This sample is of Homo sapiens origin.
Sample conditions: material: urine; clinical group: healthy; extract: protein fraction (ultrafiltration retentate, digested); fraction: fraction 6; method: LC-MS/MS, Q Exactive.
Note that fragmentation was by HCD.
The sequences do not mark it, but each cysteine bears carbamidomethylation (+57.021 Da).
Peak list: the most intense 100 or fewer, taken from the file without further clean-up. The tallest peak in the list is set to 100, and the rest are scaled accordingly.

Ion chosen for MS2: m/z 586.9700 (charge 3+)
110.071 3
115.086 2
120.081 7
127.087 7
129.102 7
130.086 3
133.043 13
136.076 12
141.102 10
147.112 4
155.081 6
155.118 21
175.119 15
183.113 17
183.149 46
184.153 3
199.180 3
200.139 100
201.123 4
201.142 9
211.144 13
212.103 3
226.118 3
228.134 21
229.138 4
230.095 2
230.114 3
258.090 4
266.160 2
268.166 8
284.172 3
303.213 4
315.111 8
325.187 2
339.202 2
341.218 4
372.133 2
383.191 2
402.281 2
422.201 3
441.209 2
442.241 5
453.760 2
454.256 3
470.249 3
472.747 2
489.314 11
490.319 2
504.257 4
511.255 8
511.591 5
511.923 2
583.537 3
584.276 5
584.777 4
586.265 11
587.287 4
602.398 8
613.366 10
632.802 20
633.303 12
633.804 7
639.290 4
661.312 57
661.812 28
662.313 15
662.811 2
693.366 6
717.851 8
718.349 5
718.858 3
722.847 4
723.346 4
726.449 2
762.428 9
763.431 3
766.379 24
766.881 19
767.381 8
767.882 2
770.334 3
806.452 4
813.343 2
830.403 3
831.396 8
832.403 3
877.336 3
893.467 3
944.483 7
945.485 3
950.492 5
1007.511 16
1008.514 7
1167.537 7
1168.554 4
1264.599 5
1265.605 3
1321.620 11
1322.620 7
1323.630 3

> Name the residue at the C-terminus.
Arginine, symbol R.

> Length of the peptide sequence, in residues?
Length: 16 residues.

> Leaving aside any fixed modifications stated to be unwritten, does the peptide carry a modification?
No, nothing to report.

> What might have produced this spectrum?
NIPIGPCGGMCLSVKR (90%)

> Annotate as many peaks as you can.
127.087 int(GP-CO)
133.043 imm C(cam)
155.081 int(GP)
175.119 y1
183.113 int(LS-H2O)
183.149 int(IP-CO)
184.153 int(IP-CO) iso1
200.139 a2
201.123 int(LS)
201.142 a2 iso1
211.144 int(IP)
228.134 b2
229.138 b2 iso1
230.095 int(PC-CO)
258.090 int(PC)
268.166 int(PIG)
303.213 y2
315.111 int(GPC)
325.187 b3
372.133 int(GPCG)
402.281 y3
489.314 y4
490.319 y4 iso1
504.257 y9^2
511.255 y14^3
511.591 y14^3 iso1
511.923 y14^3 iso2
584.276 y10^2
584.777 y10^2 iso1
602.398 y5
632.802 y11^2
633.303 y11^2 iso1
633.804 y11^2 iso2
661.312 y12^2
661.812 y12^2 iso1
662.313 y12^2 iso2
662.811 y12^2 iso3
717.851 y13^2
718.349 y13^2 iso1
718.858 y13^2 iso2
762.428 y6
763.431 y6 iso1
766.379 y14^2
766.881 y14^2 iso1
767.381 y14^2 iso2
767.882 y14^2 iso3
893.467 y7
950.492 y8
1007.511 y9
1008.514 y9 iso1
1167.537 y10
1264.599 y11
1265.605 y11 iso1
1321.620 y12
1322.620 y12 iso1
1323.630 y12 iso2